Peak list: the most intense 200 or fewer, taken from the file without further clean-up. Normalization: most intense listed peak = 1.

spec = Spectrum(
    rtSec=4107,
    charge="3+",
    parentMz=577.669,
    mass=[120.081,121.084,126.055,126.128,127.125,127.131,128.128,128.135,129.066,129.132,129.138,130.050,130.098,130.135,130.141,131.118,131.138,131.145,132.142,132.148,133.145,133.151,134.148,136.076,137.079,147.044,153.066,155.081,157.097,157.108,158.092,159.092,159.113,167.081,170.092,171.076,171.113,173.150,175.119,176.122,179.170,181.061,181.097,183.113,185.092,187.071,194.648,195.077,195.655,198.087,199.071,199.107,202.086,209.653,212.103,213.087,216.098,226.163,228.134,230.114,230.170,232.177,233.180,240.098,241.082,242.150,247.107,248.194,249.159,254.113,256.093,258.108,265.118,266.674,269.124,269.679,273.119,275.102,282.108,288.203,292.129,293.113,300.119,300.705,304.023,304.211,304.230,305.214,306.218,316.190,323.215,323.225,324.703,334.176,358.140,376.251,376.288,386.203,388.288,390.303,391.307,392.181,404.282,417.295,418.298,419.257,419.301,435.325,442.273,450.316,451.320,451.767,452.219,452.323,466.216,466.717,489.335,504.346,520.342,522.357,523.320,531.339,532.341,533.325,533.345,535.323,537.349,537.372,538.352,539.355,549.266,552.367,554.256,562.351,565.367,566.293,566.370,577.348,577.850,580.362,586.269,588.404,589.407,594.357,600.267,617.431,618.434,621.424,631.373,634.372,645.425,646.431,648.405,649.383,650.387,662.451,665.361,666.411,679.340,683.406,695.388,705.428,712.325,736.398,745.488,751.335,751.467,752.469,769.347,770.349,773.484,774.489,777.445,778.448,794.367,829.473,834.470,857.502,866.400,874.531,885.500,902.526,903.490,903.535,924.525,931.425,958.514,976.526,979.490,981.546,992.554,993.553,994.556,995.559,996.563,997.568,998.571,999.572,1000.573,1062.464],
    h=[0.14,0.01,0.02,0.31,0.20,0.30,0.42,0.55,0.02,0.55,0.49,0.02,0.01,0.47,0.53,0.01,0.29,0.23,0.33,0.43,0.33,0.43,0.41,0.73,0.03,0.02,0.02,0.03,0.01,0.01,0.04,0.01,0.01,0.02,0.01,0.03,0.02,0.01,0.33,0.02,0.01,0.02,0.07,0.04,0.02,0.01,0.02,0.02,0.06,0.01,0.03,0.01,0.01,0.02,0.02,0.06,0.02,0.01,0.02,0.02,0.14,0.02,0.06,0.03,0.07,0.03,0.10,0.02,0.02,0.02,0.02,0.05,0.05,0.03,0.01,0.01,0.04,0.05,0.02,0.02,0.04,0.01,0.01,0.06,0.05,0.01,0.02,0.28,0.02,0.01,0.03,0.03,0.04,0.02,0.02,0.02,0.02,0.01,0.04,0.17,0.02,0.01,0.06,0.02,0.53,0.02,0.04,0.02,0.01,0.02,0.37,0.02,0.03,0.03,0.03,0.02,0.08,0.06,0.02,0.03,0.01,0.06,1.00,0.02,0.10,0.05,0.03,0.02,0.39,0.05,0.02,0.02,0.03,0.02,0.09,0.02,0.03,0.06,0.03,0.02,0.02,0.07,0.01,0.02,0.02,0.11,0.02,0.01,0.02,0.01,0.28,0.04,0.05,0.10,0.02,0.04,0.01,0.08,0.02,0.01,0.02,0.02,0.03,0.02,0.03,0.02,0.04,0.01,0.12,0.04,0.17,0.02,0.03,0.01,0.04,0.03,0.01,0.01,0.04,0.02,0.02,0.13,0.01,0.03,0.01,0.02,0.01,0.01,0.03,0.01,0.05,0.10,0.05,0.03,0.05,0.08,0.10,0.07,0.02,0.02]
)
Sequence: (tmtpro)-LNLQEYQSK(tmtpro) 99%
Mods: a TMTpro tag on the N-terminus and a TMTpro tag on K9
Calculated monoisotopic mass: 1729.9860 Da
Intensity explained: 72%
Bonds covered: 8 of 8
Protein match: Succinate--CoA ligase [GDP-forming] subunit beta, mitochondrial (Suclg2, A0A8I6AHY6)
Location: 48-56
Species: Rattus norvegicus
Stretches of unproven order: none
Identified fragments: 126.128 (reporter ion), 127.125 (reporter ion), 127.131 (reporter ion), 128.128 (reporter ion), 128.135 (reporter ion), 129.132 (reporter ion), 129.138 (reporter ion), 130.135 (reporter ion), 130.141 (reporter ion), 131.138 (reporter ion), 131.145 (reporter ion), 132.142 (reporter ion), 132.148 (reporter ion), 133.145 (reporter ion), 133.151 (reporter ion), 134.148 (reporter ion), 136.076 (Imm-Y), 137.079 (Imm-Y isotope), 198.087 (int. QS-H2O), 216.098 (int. QS), 226.163 (y1 2+), 228.134 (int. NL), 230.114 (int. QE-CO), 240.098 (int. QE-H2O), 242.150 (int. LQ), 258.108 (int. QE), 265.118 (int. EY-CO), 269.679 (y2 2+), 275.102 (int. EY-H2O), 292.129 (int. YQ), 293.113 (int. EY), 305.214 (whole tag), 306.218 (whole tag isotope), 324.703 (y3-H2O 2+), 390.303 (a1), 391.307 (a1 isotope), 418.298 (b1), 419.301 (b1 isotope), 451.320 (y1), 452.323 (y1 isotope), 504.346 (a2), 520.342 (y2-H2O), 532.341 (b2), 533.345 (b2 isotope), 538.352 (y2), 539.355 (y2 isotope), 617.431 (a3), 618.434 (a3 isotope), 645.425 (b3), 646.431 (b3 isotope), 648.405 (y3-H2O), 649.383 (y3-NH3), 650.387 (y3-NH3 isotope), 666.411 (y3), 745.488 (a4), 773.484 (b4), 774.489 (b4 isotope), 829.473 (y4), 874.531 (a5), 885.500 (b5-NH3), 902.526 (b5), 903.535 (b5 isotope), 958.514 (y5)

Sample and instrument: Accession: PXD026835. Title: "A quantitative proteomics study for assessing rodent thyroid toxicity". The material is from Rattus norvegicus. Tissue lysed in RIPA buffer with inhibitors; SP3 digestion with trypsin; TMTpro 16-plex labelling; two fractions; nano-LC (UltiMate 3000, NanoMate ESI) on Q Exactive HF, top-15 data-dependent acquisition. Sample conditions: strain: Wistar (RjHan:WI), male; material: liver; fraction: 2. Proteolysis: trypsin. Instrument: Q Exactive HF; fragmentation: HCD.